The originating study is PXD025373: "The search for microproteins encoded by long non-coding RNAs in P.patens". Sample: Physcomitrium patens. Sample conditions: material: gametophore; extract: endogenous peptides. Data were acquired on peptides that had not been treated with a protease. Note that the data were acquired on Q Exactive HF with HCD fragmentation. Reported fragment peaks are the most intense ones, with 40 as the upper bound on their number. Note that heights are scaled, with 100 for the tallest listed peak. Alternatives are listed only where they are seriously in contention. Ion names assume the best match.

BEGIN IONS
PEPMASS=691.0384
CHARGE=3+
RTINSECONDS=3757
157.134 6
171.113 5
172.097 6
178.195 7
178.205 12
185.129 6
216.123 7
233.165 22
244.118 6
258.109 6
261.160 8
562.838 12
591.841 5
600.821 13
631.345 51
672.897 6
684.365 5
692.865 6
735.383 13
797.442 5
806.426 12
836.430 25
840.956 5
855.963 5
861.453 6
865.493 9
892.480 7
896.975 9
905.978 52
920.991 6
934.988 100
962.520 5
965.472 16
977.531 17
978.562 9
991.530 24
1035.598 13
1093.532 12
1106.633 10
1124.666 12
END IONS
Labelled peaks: 735.383 y7; 836.430 y8; 965.472 y9; 1093.532 y11; 905.978 y17^2; 962.520 y18^2; 261.160 b2; 865.493 b7; 1035.598 b9; 1106.633 b10; 797.442 b14^2; 840.956 b15^2; 934.988 b17^2; 991.530 b18^2; 185.129 y2-H2O; 896.975 y17-H2O^2; 233.165 a2; 171.113 internal LG; 258.109 internal GAE
Leading candidate: FLSVRVYLGAETTRSMGLA (prob. 99%)
Precursor mass error: +0.1 ppm; Share of listed intensity explained: 61%; Backbone bonds with an ion: 12 of 18; Protein: Photosystem I iron-sulfur center (psaC, Q6YXQ2); Location: 62-80; Organism: Physcomitrium patens; Precursor neutral mass: 2070.093 Da; Order not shown by the fragments: S3-Y7, T13-R14, M16-G17